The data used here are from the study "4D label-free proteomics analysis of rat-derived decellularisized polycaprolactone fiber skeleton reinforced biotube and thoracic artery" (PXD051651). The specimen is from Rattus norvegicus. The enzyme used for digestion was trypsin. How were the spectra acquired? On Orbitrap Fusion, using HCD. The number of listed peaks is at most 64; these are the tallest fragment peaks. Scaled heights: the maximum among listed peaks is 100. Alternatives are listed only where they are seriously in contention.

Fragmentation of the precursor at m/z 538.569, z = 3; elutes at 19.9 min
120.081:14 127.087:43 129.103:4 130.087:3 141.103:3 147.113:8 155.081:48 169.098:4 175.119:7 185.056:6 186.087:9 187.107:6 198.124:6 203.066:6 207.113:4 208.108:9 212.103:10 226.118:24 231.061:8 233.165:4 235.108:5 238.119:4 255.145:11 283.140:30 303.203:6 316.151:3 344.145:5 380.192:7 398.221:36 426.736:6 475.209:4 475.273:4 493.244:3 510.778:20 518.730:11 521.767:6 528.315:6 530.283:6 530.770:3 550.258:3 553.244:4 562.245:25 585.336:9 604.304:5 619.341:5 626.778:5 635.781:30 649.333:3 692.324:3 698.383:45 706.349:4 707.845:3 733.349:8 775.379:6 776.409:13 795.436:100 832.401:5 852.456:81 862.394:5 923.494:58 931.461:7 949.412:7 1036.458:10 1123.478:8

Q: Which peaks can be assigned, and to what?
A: 120.081 (imm(F)), 175.119 (y1), 203.066 (a2), 231.061 (b2), 316.151 (a3), 344.145 (b3), 475.209 (y8 2+), 518.730 (y9 2+), 553.244 (y10-H2O 2+), 562.245 (y10 2+), 604.304 (y5), 626.778 (y11-H2O 2+), 635.781 (y11 2+), 692.324 (y12 2+), 733.349 (y6), 862.394 (y7), 949.412 (y8), 1036.458 (y9), 1123.478 (y10)

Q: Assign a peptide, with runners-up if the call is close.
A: DDIFSSSEEEGKDR
Est. probability: 0.99
Close rivals: -

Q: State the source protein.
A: Emerin (Emd, Q63190), residues 138 to 151.

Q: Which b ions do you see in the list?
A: b2 and b3.

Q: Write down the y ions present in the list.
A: y1, y5, y6, y7, y8, y9, y10, y11 and y12.

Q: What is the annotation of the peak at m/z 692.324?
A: m/z 692.324 is y12 2+: the last 12 residues (IFSSSEEEGKDR), charge 2+.